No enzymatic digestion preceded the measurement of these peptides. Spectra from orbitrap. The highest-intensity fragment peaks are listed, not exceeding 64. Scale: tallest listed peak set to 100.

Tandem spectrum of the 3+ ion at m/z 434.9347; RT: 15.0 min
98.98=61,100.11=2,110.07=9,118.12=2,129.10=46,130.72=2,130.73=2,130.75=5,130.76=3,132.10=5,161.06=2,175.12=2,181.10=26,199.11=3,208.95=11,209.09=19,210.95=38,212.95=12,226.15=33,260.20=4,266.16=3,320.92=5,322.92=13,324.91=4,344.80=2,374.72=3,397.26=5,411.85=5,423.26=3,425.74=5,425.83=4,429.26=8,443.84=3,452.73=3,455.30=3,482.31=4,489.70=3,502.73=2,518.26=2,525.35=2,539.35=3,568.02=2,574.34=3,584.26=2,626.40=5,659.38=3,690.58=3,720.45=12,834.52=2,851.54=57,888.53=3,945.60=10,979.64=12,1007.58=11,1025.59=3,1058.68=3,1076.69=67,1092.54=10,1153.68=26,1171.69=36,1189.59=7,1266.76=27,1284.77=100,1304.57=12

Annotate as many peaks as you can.
y(1) at 132.10; y(2) at 260.20; y(3) at 397.26; y(4) at 525.35; y(5) at 626.40; y(7) at 851.54; y(8) at 979.64; y(9) at 1076.69; b(10) at 1171.69; y(7)-17 at 834.52; y(9)-18 at 1058.68; b(2)-18 at 209.09; b(6)-18 at 659.38; b(8)-18 at 888.53; b(9)-18 at 1025.59; b(10)-18 at 1153.68; a(2) at 199.11; internal KPKT at 455.30; internal PKTKHK at 720.45; immonium H at 110.07

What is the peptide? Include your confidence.
EPPKPKTKHKL (99%)

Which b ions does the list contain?
b10.

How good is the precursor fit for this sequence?
The error is +0.2 ppm relative to the theoretical m/z of 434.9346.

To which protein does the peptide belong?
T-complex protein 1 subunit epsilon (CCT5, P48643), residues 256 to 266.

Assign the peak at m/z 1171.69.
The peak at m/z 1171.69 belongs to b(10), i.e. the first 10 residues (EPPKPKTKHK), charge 1+.